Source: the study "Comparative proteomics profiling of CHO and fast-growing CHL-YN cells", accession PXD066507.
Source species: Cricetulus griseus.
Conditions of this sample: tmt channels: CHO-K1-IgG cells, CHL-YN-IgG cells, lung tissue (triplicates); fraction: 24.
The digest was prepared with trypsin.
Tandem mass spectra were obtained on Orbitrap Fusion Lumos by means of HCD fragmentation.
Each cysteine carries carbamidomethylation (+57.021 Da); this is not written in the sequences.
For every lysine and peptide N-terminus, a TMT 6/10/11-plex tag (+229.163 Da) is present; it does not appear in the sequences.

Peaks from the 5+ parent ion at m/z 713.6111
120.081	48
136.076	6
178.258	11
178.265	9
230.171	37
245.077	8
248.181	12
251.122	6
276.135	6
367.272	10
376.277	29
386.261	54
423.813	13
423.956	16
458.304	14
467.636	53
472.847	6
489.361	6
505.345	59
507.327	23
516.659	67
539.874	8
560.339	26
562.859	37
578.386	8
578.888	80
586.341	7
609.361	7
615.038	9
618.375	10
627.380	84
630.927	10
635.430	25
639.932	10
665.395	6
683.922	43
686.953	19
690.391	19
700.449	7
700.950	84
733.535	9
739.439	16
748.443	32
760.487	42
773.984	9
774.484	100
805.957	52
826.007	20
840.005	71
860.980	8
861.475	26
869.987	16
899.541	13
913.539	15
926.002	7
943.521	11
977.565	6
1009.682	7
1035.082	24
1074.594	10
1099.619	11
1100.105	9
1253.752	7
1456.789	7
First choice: KKPDIMFMFQDEIEDYLKK 99%
Mods: only the fixed ones
Formula: C151[13C]20H272N29[15N]5O42S2
Calculated mass: 3563.0158 Da
Error: +0.9 ppm
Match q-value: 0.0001
Observed mass: 3563.019 Da
Stretches of unproven order: K1-K2, P3-D4
Labelled peaks: 376.277 y1 +K, 733.535 y2 +K, 367.272 y2++, 423.813 y3++ +L, 1009.682 y4 +Y, 505.345 y4++, 562.859 y5++ +D, 1253.752 y6 +E, 627.380 y6++, 683.922 y7++ +I, 748.443 y8++ +E, 805.957 y9++ +D, 869.987 y10++ +Q, 943.521 y11++ +F, 472.847 b2++ +KK, 578.888 b4++ +PD, 386.261 b4+++, 635.430 b5++ +I, 423.956 b5+++, 700.950 b6++ +M, 467.636 b6+++, 774.484 b7++ +F, 516.659 b7+++, 840.005 b8++ +M, 560.339 b8+++, 913.539 b9++ +F, 609.361 b9+++, 977.565 b10++ +Q, 1035.082 b11++ +D, 690.391 b11+++, 618.375 y6-H2O++, 739.439 y8-H2O++, 860.980 y10-H2O++, 861.475 y10-NH3++, 245.077 int DE, 276.135 int FQ, 120.081 imm. F, 136.076 imm. Y, 230.171 cleaved tag